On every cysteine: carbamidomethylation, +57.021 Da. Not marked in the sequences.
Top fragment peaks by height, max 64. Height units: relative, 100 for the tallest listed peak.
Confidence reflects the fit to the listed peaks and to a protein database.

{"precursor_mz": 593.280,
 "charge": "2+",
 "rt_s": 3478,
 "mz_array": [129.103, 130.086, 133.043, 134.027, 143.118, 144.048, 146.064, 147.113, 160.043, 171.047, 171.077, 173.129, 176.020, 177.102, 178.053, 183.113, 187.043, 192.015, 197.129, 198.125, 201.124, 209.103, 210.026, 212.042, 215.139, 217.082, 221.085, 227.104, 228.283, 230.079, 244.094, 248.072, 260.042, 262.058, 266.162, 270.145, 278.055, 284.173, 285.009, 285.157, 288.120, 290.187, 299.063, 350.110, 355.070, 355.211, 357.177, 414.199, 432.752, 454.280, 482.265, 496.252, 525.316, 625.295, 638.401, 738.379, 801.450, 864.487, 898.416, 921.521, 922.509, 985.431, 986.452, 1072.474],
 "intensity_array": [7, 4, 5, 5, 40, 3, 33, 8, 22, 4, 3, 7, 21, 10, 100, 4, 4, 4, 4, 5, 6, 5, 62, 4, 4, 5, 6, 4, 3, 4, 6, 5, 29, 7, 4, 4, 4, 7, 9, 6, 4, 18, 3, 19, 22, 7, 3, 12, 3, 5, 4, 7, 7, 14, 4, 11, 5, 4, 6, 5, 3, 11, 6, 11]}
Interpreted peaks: y4 at 496.25 | y5 +E at 625.30 | y6 +L at 738.38 | y7 +C at 898.42 | y9 +SS at 1072.47 | b2 +LS at 201.12 | b2-H2O at 183.11 | b3-H2O at 270.15 | a2 at 173.13 | immonium C(cam) at 133.04
Best hit: LSSCLESFSR 0.90
Formula: C49H80N14O18S; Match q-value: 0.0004; Neutral mass: 1184.545 Da; Stretches of unproven order: S7-R10

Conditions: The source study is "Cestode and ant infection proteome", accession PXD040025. Species of origin: Temnothorax nylanderi. Digestion: trypsin. Spectra were recorded on Q Exactive HF using HCD fragmentation.